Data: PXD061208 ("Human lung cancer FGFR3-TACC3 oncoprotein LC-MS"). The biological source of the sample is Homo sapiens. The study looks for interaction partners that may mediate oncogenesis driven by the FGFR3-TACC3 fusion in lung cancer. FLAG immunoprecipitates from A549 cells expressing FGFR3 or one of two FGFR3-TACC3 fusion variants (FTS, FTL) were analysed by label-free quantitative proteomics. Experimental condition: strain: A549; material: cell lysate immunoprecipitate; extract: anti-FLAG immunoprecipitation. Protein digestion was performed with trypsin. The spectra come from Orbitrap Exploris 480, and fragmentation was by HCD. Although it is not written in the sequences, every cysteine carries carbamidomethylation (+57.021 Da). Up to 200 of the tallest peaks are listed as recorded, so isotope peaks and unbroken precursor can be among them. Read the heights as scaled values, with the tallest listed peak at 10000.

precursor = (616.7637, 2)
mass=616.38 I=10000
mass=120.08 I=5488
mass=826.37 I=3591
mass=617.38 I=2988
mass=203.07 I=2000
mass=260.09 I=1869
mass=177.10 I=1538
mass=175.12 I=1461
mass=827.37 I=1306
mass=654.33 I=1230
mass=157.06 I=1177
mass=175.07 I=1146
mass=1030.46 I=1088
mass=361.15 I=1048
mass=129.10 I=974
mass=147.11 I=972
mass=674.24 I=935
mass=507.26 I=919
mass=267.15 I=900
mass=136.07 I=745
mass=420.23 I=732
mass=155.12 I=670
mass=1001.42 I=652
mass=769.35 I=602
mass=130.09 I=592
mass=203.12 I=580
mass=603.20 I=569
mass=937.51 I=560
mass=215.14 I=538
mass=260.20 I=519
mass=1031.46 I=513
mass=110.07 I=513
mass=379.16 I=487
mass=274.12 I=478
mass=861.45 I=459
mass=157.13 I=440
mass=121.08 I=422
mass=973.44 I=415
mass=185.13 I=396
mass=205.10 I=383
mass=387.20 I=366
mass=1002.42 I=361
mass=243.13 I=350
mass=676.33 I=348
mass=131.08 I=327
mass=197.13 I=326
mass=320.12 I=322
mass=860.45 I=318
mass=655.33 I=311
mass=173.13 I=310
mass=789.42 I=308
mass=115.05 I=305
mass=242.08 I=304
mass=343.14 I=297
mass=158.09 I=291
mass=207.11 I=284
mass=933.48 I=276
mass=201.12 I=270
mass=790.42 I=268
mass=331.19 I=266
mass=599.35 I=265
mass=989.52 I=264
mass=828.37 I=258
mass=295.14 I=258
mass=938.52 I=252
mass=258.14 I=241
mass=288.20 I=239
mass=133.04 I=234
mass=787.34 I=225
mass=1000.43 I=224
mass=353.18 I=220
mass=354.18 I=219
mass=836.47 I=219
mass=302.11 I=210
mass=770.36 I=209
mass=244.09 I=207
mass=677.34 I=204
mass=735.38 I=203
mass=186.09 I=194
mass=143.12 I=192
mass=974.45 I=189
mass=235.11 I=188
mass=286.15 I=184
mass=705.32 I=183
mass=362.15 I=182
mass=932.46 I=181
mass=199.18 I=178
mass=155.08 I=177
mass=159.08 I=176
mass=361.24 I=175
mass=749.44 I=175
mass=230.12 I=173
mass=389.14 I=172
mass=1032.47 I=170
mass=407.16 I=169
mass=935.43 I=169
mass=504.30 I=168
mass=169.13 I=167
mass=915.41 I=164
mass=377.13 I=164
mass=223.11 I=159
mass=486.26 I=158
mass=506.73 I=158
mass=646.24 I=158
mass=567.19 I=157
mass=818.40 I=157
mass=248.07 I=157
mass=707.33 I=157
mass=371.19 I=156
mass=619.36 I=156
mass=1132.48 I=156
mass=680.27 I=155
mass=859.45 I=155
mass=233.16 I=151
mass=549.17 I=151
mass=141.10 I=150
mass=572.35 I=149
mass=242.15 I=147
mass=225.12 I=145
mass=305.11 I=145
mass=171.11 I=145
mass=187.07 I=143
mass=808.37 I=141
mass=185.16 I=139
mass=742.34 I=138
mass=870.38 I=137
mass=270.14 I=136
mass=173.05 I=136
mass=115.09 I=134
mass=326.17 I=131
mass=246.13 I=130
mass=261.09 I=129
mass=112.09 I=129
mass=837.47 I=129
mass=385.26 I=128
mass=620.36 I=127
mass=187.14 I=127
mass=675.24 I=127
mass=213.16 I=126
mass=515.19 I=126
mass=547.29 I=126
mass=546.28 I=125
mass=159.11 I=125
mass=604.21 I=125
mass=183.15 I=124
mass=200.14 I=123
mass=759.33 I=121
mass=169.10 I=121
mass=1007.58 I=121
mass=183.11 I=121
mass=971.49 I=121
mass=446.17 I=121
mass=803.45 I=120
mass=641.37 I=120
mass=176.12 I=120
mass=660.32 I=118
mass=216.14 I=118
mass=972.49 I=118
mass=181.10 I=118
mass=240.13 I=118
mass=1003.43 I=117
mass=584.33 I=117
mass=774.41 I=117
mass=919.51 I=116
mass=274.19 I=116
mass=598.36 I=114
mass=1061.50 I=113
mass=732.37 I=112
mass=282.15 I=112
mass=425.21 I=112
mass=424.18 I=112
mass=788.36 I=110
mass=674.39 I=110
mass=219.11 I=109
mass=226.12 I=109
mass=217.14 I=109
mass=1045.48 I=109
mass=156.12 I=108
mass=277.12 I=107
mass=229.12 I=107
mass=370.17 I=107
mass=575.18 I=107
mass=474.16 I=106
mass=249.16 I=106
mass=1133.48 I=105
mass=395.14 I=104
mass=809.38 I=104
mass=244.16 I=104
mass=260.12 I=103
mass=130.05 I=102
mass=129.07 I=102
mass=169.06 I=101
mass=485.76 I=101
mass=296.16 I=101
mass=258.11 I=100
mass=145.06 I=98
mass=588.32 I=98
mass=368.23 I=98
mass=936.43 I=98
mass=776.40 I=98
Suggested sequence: SDGFGDFSCLK - 0.99
Modified residues: only the fixed ones
Calculated mass: 1231.5179 Da
Precursor error: -4.1 ppm
Matched intensity: 39%
Neutral mass: 1231.513 Da
Order taken from the database: S1-D2
Assignments: [(120.08, "immonium F"), (121.08, "immonium F isotope"), (129.10, "y1-H2O"), (130.09, "y1-NH3"), (133.04, "immonium C(cam)"), (145.06, "internal DG-CO"), (147.11, "y1"), (173.05, "internal DG"), (175.07, "a2"), (177.10, "internal GF-CO"), (203.07, "b2"), (205.10, "internal GF"), (207.11, "internal FS-CO"), (235.11, "internal FS"), (242.08, "b3-H2O"), (246.13, "internal CL-CO"), (248.07, "internal SC"), (260.09, "b3"), (260.20, "y2"), (261.09, "b3 isotope"), (274.12, "internal CL"), (320.12, "internal DGF"), (379.16, "a4"), (389.14, "b4-H2O"), (395.14, "internal FSC"), (407.16, "b4"), (420.23, "y3"), (506.73, "y9-H2O²⁺"), (507.26, "y4"), (654.33, "y5"), (655.33, "y5 isotope"), (769.35, "y6"), (770.36, "y6 isotope"), (826.37, "y7"), (827.37, "y7 isotope"), (973.44, "y8"), (974.45, "y8 isotope"), (1030.46, "y9"), (1031.46, "y9 isotope")]